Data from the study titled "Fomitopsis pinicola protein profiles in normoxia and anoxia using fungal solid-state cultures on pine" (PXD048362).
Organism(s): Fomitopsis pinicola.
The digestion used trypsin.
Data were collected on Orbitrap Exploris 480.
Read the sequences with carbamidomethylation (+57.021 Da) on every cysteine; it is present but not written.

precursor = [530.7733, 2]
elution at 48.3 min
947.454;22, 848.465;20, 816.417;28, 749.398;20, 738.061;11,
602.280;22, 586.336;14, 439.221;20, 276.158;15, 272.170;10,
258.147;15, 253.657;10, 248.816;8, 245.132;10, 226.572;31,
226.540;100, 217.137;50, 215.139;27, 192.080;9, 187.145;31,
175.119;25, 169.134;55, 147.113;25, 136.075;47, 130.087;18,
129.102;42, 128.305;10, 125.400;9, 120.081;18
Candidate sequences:
#1 IMTLYYEK (confident, 99%)
Elemental formula: C50H77N9O14S | Calculated mass: 1059.5311 Da | Mass error: +0.9 ppm | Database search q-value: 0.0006 | Observed mass: 1059.532 Da | Residues the ladder does not order: T3-L4
What each peak is: y1-H2O (129.102) | y1-NH3 (130.087) | immonium Y (136.075) | y1 (147.113) | a2 (217.137) | b2 (245.132) | y2-H2O (258.147) | y2 (276.158) | y3 (439.221) | y4 (602.280) | y6 (816.417) | y7 (947.454)